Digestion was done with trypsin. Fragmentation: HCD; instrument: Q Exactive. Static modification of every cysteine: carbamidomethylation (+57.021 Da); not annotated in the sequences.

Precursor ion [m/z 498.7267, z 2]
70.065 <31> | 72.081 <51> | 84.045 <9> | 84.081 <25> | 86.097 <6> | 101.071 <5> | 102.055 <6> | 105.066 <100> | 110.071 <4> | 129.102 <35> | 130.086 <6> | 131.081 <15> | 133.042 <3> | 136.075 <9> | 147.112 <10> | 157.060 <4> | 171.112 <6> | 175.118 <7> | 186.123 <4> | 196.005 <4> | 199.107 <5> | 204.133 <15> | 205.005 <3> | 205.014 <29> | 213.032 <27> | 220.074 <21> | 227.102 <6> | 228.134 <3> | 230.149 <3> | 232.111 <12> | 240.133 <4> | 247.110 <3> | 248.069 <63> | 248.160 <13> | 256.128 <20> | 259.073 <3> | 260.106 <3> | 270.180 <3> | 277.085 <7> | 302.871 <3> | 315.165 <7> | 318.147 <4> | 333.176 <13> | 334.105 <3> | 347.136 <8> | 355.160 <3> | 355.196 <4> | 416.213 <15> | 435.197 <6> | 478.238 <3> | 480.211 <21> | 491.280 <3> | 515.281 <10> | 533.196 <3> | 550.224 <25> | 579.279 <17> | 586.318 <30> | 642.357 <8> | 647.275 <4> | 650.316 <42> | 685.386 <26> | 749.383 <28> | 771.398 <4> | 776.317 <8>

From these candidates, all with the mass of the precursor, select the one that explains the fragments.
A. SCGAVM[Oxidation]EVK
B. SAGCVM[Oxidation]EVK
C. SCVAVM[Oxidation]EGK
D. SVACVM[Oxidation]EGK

Answer: C, SCVAVM[Oxidation]EGK.

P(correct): 99%
Assigned peaks: y1 (147.112), y2 (204.133), y3 (333.176), y4 (480.211), y5 (579.279), y6 (650.316), y7 (749.383), b2 (248.069), b3 (347.136), y1-H2O (129.102), y1-NH3 (130.086), y2-H2O (186.123), y3-H2O (315.165), y4-CH4SO (416.213), y5-CH4SO (515.281), y6-CH4SO (586.318), y7-CH4SO (685.386), a2 (220.074), internal-VAV (270.180), internal-AVM[Oxidation] (318.147), internal-M[Oxidation]EG (334.105), imm. V (72.081), imm. E-H2O (84.045), imm. K-NH3 (84.081), imm. E (102.055), imm. C(cam) (133.042)